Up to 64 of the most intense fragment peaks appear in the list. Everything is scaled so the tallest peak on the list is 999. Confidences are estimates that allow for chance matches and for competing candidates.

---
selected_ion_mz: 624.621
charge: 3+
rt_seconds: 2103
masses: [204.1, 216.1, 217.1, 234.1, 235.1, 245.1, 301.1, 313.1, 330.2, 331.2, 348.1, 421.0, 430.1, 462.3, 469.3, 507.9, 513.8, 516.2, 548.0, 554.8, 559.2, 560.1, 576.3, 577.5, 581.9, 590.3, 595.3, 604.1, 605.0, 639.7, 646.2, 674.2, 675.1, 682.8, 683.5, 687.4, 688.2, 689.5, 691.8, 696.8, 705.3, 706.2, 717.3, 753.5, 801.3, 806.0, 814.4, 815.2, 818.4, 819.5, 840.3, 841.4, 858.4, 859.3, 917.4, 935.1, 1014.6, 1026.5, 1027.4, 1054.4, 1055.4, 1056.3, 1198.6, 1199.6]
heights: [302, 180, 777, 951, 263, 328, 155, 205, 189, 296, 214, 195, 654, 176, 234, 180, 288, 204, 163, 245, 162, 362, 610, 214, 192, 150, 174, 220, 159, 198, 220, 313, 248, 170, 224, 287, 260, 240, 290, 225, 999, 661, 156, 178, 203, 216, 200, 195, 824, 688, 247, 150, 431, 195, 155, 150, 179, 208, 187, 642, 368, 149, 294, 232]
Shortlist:
#1 DEEYHPSPVLENNNSK - near certain
Elemental formula: C79H118N22O31; Bonds covered: 10 of 15; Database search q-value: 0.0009; Measured neutral mass: 1870.841 Da
Explained peaks: 234.1 = y2 | 348.1 = y3 | 462.3 = y4 | 576.3 = y5 | 705.3 = y6 | 818.4 = y7 | 917.4 = y8 | 1014.6 = y9 | 507.9 = y9++ | 1198.6 = y11 | 814.4 = y14++ | 245.1 = b2 | 674.2 = b5 | 858.4 = b7 | 430.1 = b7++ | 1054.4 = b9 | 330.2 = y3-H2O | 331.2 = y3-NH3 | 559.2 = y5-NH3 | 687.4 = y6-H2O | 801.3 = y7-NH3 | 840.3 = b7-H2O | 469.3 = b8-H2O++ | 217.1 = a2 | 646.2 = a5 | 577.5 = y5 iso1 | 841.4 = b7-H2O iso1 | 859.3 = b7 iso1 | 1055.4 = b9 iso1 | 1199.6 = y11 iso1

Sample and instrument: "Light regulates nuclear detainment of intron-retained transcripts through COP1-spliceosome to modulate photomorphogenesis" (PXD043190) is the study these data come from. This one is from Arabidopsis thaliana. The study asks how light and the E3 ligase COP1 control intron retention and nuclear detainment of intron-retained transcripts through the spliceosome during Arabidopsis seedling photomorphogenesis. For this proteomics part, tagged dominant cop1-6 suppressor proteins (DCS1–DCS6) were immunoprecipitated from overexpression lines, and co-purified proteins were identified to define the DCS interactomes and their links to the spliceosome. Experimental condition: genotype: DCS6 overexpression (YFP tag); treatment: immunoprecipitation bait DCS6 (YFP tag). The digestion used trypsin. For these measurements the instrument was Orbitrap Fusion and fragmentation was done by HCD. Expect fragment mass errors of up to 0.5 m/z.